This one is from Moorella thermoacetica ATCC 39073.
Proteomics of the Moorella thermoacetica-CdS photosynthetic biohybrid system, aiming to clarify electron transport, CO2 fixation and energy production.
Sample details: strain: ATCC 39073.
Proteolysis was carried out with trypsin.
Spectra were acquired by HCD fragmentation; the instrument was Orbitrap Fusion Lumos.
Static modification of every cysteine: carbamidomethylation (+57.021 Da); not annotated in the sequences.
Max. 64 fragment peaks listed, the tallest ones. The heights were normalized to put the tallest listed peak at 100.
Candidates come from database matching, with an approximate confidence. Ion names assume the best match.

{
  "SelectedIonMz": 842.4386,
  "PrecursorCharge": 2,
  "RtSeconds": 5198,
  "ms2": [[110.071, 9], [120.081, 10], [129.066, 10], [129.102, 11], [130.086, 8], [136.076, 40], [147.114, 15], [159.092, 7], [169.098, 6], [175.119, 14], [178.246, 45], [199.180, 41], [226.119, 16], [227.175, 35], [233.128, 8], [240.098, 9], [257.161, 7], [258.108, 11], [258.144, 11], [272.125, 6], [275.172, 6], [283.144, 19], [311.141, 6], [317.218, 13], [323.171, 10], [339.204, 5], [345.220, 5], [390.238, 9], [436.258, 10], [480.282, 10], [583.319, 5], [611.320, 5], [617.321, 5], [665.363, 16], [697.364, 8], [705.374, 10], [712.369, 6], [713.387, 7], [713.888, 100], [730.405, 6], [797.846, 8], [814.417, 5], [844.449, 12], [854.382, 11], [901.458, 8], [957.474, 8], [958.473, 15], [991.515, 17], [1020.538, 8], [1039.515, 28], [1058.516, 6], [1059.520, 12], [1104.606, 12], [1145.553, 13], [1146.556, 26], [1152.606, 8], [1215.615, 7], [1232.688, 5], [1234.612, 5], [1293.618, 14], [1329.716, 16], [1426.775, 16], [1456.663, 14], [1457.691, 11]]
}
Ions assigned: 147.114 (y1 +K) | 275.172 (y2 +Q) | 617.321 (y5 +NDL) | 730.405 (y6 +L) | 844.449 (y7 +N) | 991.515 (y8 +F) | 1104.606 (y9 +L) | 1329.716 (y11 +PQ) | 665.363 (y11²⁺) | 1426.775 (y12 +P) | 713.888 (y12²⁺) | 258.108 (b2 +EQ) | 129.102 (y1-H2O) | 130.086 (y1-NH3) | 257.161 (y2-H2O) | 258.144 (y2-NH3) | 713.387 (y6-NH3) | 1215.615 (y10-NH3) | 705.374 (y12-NH3²⁺) | 240.098 (b2-H2O) | 323.171 (int. QPP) | 339.204 (int. PQL) | 436.258 (int. PPQL) | 697.364 (int. PPQLFN) | 120.081 (immonium F)
Sequences that fit:
  EQPPQLFNLNDLQK	99%
Modifications: none
Theoretical neutral mass: 1682.8628 Da
Precursor error: -0.1 ppm
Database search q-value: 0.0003
Probably mixed in: LIYFSTGSTTMYGLK (2+), giving 227.175 (b2) | 317.218 (y3) | 390.238 (b3) | 480.282 (y4) | 611.320 (y5) | 712.369 (y6) | 957.474 (y9) | 1058.516 (y10) | 1145.553 (y11)